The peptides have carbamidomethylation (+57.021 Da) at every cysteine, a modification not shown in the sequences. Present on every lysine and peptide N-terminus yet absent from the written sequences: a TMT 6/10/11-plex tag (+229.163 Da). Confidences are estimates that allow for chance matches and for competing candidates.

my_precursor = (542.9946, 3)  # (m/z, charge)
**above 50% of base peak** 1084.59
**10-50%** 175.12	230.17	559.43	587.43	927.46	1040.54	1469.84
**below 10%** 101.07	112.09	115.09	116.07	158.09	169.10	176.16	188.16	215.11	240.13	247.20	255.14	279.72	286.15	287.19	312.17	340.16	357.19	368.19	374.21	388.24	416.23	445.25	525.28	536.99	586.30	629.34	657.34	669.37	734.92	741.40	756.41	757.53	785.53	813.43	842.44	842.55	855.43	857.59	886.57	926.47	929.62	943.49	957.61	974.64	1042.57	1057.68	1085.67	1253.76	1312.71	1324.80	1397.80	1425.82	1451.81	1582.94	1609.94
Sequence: KPTTAQPAAQR
Confidence: near certain
Alternative assignments: none close
Elemental formula: C65[13C]8H125N19[15N]2O20
Calculated monoisotopic mass: 1625.9619 Da
Mass error: +0.1 ppm
Backbone bonds with an ion: 10 of 10
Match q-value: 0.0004
Protein: Large ribosomal subunit protein eL24 (NEMVEDRAFT_v1g247521, A7SUQ5)
Residues: 124-134
Taxon: Nematostella vectensis
Precursor neutral mass: 1625.962 Da
Fragment assignments: Imm-Q at 101.07; Imm-R-NH3 at 112.09; y1-NH3 at 158.09; y1 at 175.12; intact tag at 230.17; int PAA at 240.13; y2-NH3 at 286.15; y3-NH3 at 357.19; int AQPA at 368.19; y3 at 374.21; y4 at 445.25; y5-NH3 at 525.28; parent-H2O+++ at 536.99; a1 at 559.43; b1 at 587.43; y7 at 741.40; a3 at 757.53; b3 at 785.53; y8 at 842.44; b4 at 886.57; y9-NH3 at 926.47; a5 at 929.62; y9 at 943.49; b5 at 957.61; y10 at 1040.54; a6 at 1057.68; b6 at 1085.67; b8 at 1253.76; b9 at 1324.80

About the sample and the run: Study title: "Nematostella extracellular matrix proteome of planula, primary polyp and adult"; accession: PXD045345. Organism(s): Nematostella vectensis. The sample: material: decellularized mesoglea (extracellular matrix). Peptides were generated by digestion with trypsin. What were the spectra measured on? Q Exactive.